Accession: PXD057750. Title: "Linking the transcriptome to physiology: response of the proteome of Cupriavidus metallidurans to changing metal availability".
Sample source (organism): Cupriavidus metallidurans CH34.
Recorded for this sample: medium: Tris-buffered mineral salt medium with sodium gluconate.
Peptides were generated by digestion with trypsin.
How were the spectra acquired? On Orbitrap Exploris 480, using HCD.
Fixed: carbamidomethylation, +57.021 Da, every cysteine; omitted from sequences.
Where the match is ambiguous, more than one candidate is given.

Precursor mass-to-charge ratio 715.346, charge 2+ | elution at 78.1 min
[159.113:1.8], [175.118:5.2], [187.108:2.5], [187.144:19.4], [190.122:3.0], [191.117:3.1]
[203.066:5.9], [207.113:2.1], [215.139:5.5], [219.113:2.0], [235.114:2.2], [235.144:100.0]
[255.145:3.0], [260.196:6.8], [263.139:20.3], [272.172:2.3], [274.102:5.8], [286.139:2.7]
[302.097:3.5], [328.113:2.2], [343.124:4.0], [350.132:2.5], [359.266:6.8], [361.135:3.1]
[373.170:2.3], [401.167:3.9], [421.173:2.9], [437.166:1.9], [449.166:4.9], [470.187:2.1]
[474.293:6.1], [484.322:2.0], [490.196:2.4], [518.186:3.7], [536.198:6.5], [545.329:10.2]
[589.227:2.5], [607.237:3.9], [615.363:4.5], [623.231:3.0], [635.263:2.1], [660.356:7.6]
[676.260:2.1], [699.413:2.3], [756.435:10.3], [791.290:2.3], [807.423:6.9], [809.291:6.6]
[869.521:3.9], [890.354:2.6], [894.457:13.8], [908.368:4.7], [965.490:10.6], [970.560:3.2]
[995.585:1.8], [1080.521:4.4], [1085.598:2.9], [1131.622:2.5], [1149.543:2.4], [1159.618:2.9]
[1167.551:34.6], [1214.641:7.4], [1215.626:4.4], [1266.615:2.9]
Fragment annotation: 260.196 y_2; 359.266 y_3; 474.293 y_4; 545.329 y_5; 660.356 y_6; 807.423 y_7; 894.457 y_8; 965.490 y_9; 1080.521 y_10; 1167.551 y_11; 1266.615 y_12; 263.139 b_2; 1149.543 y_11-H2O; 235.144 a_2; 159.113 internal VS-CO; 187.108 internal VS; 203.066 internal SD; 274.102 internal SDA; 286.139 internal ADV; 302.097 internal DAD; 350.132 internal SFD; 361.135 internal SDAS; 373.170 internal VSDA; 401.167 internal DADV; 421.173 internal DASF; 449.166 internal FDAD
Likeliest peptide: YVSDASFDADVLK, 99%
Modifications: none; Elemental formula: C64H96N14O23; Explained intensity: 65%; Backbone bonds with an ion: 11 of 12; From protein: Thioredoxin (trxA, Q1LLG3); Protein's organism: Cupriavidus metallidurans; Observed mass: 1428.677 Da; Order not shown by the fragments: L12-K13
Probably mixed in: TIEDTIGNTPLVR [z=2] - 175.118 y_1; 215.139 b_2; 484.322 y_4; 699.413 y_6; 756.435 y_7; 869.521 y_8; 1085.598 y_10; 1214.641 y_11